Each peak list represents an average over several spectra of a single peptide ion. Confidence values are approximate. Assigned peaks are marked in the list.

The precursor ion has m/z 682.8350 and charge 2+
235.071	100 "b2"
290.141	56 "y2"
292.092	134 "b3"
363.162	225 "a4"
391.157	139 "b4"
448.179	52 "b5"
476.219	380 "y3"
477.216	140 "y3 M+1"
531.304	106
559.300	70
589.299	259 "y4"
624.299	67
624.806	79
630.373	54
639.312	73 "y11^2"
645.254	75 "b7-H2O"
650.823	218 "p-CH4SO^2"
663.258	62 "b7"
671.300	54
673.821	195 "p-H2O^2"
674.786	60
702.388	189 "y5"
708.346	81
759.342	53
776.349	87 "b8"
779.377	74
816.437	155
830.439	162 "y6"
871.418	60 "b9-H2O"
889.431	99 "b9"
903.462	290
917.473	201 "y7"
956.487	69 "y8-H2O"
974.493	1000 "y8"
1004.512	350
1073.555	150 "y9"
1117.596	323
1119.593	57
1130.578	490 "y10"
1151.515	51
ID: SM(ox)GVGSQLIWDR
ID confidence: very high
Mods: oxidation on M2
Elemental formula: C58H93N17O19S
Monoisotopic mass: 1363.6554 Da

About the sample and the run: Taxonomy: Zea mays. The technique used to fragment the peptides was CID.